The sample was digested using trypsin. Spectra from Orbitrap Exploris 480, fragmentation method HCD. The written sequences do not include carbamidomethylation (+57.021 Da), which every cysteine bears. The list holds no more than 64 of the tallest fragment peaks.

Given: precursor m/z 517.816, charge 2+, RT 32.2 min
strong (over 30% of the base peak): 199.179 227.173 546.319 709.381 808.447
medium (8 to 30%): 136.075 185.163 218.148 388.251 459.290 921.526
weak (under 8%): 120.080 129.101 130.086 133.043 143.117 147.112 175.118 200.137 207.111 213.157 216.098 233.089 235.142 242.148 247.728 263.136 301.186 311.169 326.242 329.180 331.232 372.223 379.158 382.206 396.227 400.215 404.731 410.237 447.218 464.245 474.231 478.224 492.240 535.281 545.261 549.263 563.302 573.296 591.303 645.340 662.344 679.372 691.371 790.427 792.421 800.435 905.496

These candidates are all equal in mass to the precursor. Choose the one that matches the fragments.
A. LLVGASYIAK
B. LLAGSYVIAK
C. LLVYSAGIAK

LLVYSAGIAK, choice C. Matched b and y ions stand at 9 for A, 7 for B and 12 for C.

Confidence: confident, 99%
Matched peaks: [(129.101, "y1-H2O+"), (130.086, "y1-NH3+"), (136.075, "imm(Y)"), (147.112, "y1+"), (185.163, "internal LV-CO"), (199.179, "a2+"), (200.137, "y2-H2O+"), (213.157, "internal LV"), (218.148, "y2+"), (227.173, "b2+"), (235.142, "internal VY-CO"), (242.148, "internal AGI"), (263.136, "internal VY"), (326.242, "b3+"), (329.180, "internal SAGI"), (331.232, "y3+"), (379.158, "internal YSAG"), (388.251, "y4+"), (404.731, "y8++"), (459.290, "y5+"), (546.319, "y6+"), (691.371, "y7-H2O+"), (709.381, "y7+"), (790.427, "y8-H2O+"), (808.447, "y8+"), (921.526, "y9+")]